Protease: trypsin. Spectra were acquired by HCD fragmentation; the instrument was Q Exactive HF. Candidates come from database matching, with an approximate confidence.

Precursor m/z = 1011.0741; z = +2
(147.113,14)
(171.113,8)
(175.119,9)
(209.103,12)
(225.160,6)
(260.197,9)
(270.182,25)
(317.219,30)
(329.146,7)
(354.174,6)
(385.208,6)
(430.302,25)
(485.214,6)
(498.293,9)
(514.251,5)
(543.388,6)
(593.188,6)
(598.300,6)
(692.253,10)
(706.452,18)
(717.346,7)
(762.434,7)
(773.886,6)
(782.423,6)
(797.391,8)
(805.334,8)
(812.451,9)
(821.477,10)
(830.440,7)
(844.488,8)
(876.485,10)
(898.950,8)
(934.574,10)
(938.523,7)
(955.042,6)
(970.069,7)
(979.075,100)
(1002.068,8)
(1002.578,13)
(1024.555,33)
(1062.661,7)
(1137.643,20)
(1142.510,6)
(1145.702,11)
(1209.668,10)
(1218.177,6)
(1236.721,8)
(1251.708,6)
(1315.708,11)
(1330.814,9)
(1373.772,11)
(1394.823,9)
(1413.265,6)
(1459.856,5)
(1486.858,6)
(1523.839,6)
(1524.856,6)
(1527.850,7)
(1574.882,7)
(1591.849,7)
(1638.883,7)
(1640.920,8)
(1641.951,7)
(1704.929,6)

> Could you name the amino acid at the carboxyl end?
Lysine, written K.

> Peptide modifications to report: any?
Yes. Modification(s): oxidation on M9.

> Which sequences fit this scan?
IGVLDEGKM[Oxidation]KLDYILGLK (prob. 99%)

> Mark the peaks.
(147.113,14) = y1
(171.113,8) = b2
(175.119,9) = ?
(209.103,12) = ?
(225.160,6) = ?
(260.197,9) = y2
(270.182,25) = b3
(317.219,30) = y3
(329.146,7) = ?
(354.174,6) = ?
(385.208,6) = int(GVLD)
(430.302,25) = y4
(485.214,6) = ?
(498.293,9) = b5
(514.251,5) = ?
(543.388,6) = y5
(593.188,6) = ?
(598.300,6) = ?
(692.253,10) = ?
(706.452,18) = y6
(717.346,7) = ?
(762.434,7) = y13++
(773.886,6) = ?
(782.423,6) = ?
(797.391,8) = ?
(805.334,8) = ?
(812.451,9) = b8
(821.477,10) = y7
(830.440,7) = ?
(844.488,8) = y15-CH4SO++
(876.485,10) = y15++
(898.950,8) = ?
(934.574,10) = y8
(938.523,7) = ?
(955.042,6) = ?
(970.069,7) = ?
(979.075,100) = precursor-CH4SO++
(1002.068,8) = precursor-H2O++
(1002.578,13) = precursor-H2O++ iso1
(1024.555,33) = ?
(1062.661,7) = y9
(1137.643,20) = ?
(1142.510,6) = ?
(1145.702,11) = y10-CH4SO
(1209.668,10) = ?
(1218.177,6) = ?
(1236.721,8) = ?
(1251.708,6) = ?
(1315.708,11) = b12
(1330.814,9) = y12-CH4SO
(1373.772,11) = ?
(1394.823,9) = y12
(1413.265,6) = ?
(1459.856,5) = y13-CH4SO
(1486.858,6) = ?
(1523.839,6) = y13
(1524.856,6) = ?
(1527.850,7) = b14-CH4SO
(1574.882,7) = y14-CH4SO
(1591.849,7) = b14
(1638.883,7) = y14
(1640.920,8) = b15-CH4SO
(1641.951,7) = ?
(1704.929,6) = b15

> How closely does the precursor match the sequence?
The expected m/z is 1011.0712, making the error +2.9 ppm.

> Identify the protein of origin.
Small ribosomal subunit protein uS4 (RPS9, P46781), residues 84 to 101.

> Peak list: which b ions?
b2, b3, b5, b8, b12, b14 and b15.